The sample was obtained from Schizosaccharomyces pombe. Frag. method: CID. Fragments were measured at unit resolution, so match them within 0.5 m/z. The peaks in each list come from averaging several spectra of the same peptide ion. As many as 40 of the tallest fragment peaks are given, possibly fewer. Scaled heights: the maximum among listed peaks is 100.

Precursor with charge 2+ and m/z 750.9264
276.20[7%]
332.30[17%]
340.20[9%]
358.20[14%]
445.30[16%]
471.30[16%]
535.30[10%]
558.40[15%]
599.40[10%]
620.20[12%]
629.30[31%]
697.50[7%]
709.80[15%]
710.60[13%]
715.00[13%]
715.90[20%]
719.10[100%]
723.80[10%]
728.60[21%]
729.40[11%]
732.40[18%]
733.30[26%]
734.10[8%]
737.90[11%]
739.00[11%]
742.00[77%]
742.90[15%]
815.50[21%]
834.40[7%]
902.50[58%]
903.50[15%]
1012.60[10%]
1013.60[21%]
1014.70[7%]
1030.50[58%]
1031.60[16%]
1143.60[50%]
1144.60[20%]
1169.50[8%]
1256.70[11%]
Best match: M[+15.9949]PLLQSSVALLGQK
Confidence: 99%
Mods: oxidation on M1
Molecular formula: C66H117N17O20S
Monoisotopic mass: 1499.8382 Da
Bond coverage: 10 of 13
Protein: Probable 26S proteasome regulatory subunit rpn9 (rpn9, Q9US13)
Residues: 263-276
Species: Schizosaccharomyces pombe
Stretches of unproven order: M1-P2, G12-K14
Ions assigned:
276.20[7%] (?)
332.30[17%] (y3)
340.20[9%] (b3-H2O)
358.20[14%] (b3)
445.30[16%] (y4)
471.30[16%] (b4)
535.30[10%] (?)
558.40[15%] (y5)
599.40[10%] (b5)
620.20[12%] (?)
629.30[31%] (y6)
697.50[7%] (?)
709.80[15%] (?)
710.60[13%] (?)
715.00[13%] (?)
715.90[20%] (?)
719.10[100%] (?)
723.80[10%] (?)
728.60[21%] (y7)
729.40[11%] (y7 13C)
732.40[18%] (?)
733.30[26%] (?)
734.10[8%] (?)
737.90[11%] (?)
739.00[11%] (?)
742.00[77%] (p-H2O 2+)
742.90[15%] (?)
815.50[21%] (y8)
834.40[7%] (?)
902.50[58%] (y9)
903.50[15%] (y9 13C)
1012.60[10%] (y10-H2O)
1013.60[21%] (y10-NH3)
1014.70[7%] (y10-NH3 13C)
1030.50[58%] (y10)
1031.60[16%] (y10 13C)
1143.60[50%] (y11)
1144.60[20%] (y11 13C)
1169.50[8%] (b11)
1256.70[11%] (y12)